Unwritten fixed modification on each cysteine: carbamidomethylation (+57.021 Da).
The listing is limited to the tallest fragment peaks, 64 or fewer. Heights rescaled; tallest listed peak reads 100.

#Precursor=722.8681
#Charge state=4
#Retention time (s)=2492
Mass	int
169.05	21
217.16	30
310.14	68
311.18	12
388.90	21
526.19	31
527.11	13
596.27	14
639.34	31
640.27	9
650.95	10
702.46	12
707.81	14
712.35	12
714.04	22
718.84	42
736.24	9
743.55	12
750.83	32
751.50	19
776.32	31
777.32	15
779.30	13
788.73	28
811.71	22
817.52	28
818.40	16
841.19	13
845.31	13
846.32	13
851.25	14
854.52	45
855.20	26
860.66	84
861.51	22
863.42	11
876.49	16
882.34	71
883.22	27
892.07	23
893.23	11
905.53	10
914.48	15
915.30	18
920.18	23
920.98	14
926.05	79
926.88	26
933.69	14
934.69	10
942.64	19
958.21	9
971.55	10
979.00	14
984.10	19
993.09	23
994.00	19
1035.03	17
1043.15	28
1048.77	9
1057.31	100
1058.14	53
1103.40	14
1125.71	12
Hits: {"IMAEREDEELLRPVTTTQHLSEYK": 0.99}
PTMs: none
Share of listed intensity explained: 52%
Bond coverage: 13 of 23
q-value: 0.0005
Precursor neutral mass: 2887.443 Da
Ions assigned: 310.14 [y2], 526.19 [y4], 639.34 [y5], 776.32 [y6], 388.90 [y6++], 702.46 [y12++], 596.27 [y15+++], 958.21 [y16++], 882.34 [y22+++], 926.05 [y23+++], 845.31 [b7], 1103.40 [b9], 743.55 [b12++], 892.07 [b15++], 942.64 [b16++], 993.09 [b17++], 1057.31 [b18++], 1125.71 [b19++], 750.83 [b19+++], 860.66 [b22+++], 712.35 [b6-H2O], 984.10 [b17-H2O++], 217.16 [a2], 527.11 [y4 13C], 640.27 [y5 13C], 777.32 [y6 13C]

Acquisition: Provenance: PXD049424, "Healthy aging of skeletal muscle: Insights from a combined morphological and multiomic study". This one is from Homo sapiens. The sample: material: skeletal muscle biopsy; clinical group: healthy (no neuromuscular disorder); extract: whole tissue protein lysate, tryptic digest. Protease used: trypsin. The mass spectrometer used was Orbitrap Fusion Lumos, with HCD as the fragmentation method. Low-resolution MS/MS; allow 0.5 m/z on fragment masses.